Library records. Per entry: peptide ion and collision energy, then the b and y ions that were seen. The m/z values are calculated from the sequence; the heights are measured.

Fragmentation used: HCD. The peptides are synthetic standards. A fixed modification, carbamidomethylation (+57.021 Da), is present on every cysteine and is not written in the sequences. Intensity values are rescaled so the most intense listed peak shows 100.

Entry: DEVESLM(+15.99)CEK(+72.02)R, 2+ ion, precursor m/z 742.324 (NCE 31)
175.119=40 (y1+)
245.077=100 (b2+)
344.145=29 (b3+)
375.235=9 (y2+)
473.188=6 (b4+)
504.278=7 (y3+)
560.220=4 (b5+)
1011.460=1 (y7+)
1140.502=1 (y8+)

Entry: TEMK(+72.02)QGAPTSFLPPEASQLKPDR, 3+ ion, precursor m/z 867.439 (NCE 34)
175.119=13 (y1+)
231.098=15 (b2+)
362.138=2 (b3+)
387.199=15 (y3+)
515.294=4 (y4+)
562.254=4 (b4+)
570.804=16 (y10++)
619.330=52 (y11++)
628.378=2 (y5+)
690.313=3 (b5+)
747.334=2 (b6+)
818.371=10 (b7+)
843.468=4 (y7+)
891.973=4 (y16++)
914.505=6 (y8+)
1043.548=4 (y9+)
1140.601=21 (y10+)
1237.654=100 (y11+)
1250.572=1 (b11+)
1350.738=7 (y12+)
1497.806=2 (y13+)

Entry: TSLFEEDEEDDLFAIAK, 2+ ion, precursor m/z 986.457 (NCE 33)
147.113=65 (y1+)
189.087=55 (b2+)
218.150=100 (y2+)
302.171=66 (b3+)
331.234=42 (y3+)
402.271=65 (y4+)
549.340=56 (y5+)
662.424=23 (y6+)
1021.520=32 (y9+)
1265.590=39 (y11+)
1394.632=38 (y12+)

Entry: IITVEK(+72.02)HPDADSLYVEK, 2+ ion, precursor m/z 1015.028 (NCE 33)
147.113=23 (y1+)
227.175=28 (b2+)
276.155=34 (y2+)
328.223=30 (b3+)
375.224=28 (y3+)
427.292=7 (b4+)
538.287=26 (y4+)
556.334=13 (b5+)
568.777=2 (y10++)
637.307=5 (y11++)
646.330=2 (b11++)
651.371=5 (y5+)
689.846=5 (b12++)
737.365=7 (y12++)
738.403=15 (y6+)
756.450=10 (b6+)
801.886=3 (y13++)
851.420=4 (y14++)
853.430=4 (y7+)
893.509=32 (b7+)
901.944=9 (y15++)
924.467=12 (y8+)
958.486=2 (y16++)
1039.494=10 (y9+)
1105.589=4 (b9+)
1136.547=100 (y10+)
1176.626=2 (b10+)
1273.606=31 (y11+)
1291.653=10 (b11+)
1378.685=14 (b12+)
1473.722=19 (y12+)
1491.769=14 (b13+)
1602.765=9 (y13+)
1654.832=13 (b14+)
1701.833=3 (y14+)
1753.901=5 (b15+)
1802.881=3 (y15+)
1882.943=2 (b16+)

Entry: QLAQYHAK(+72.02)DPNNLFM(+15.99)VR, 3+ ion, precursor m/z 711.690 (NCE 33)
175.119=28 (y1+)
242.150=22 (b2+)
274.187=15 (y2+)
284.649=1 (y4++)
313.187=22 (b3+)
341.191=2 (y5++)
421.223=27 (y3+)
441.246=1 (b4+)
455.234=2 (y7++)
503.761=23 (y8++)
564.278=3 (b9++)
568.291=100 (y4+)
604.309=5 (b5+)
612.804=1 (b10++)
661.332=7 (y10++)
681.375=39 (y5+)
726.847=1 (b12++)
741.368=2 (b6+)
765.380=13 (y12++)
795.418=38 (y6+)
812.405=26 (b7+)
846.912=7 (y13++)
909.461=23 (y7+)
910.941=2 (y14++)
946.460=26 (y15++)
1003.002=4 (y16++)
1006.514=84 (y8+)
1012.521=3 (b8+)
1121.541=28 (y9+)
1127.548=10 (b9+)
1224.601=2 (b10+)
1321.657=19 (y10+)
1338.644=2 (b11+)
1392.694=17 (y11+)
1529.753=3 (y12+)

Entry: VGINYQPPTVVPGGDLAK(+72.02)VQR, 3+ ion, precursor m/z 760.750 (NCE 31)
157.097=12 (b2+)
175.119=31 (y1+)
270.181=4 (b3+)
303.178=10 (y2+)
337.203=2 (y5++)
384.224=3 (b4+)
402.246=19 (y3+)
508.280=1 (y9++)
547.287=6 (b5+)
556.807=93 (y10++)
602.362=16 (y4+)
673.399=23 (y5+)
675.346=25 (b6+)
772.399=6 (b7+)
786.483=17 (y6+)
803.452=8 (y15++)
869.452=2 (b8+)
901.510=5 (y7+)
958.532=18 (y8+)
970.499=6 (b9+)
989.536=1 (b19++)
1015.553=18 (y9+)
1062.576=6 (y19++)
1069.568=13 (b10+)
1112.606=100 (y10+)
1168.636=7 (b11+)
1211.674=3 (y11+)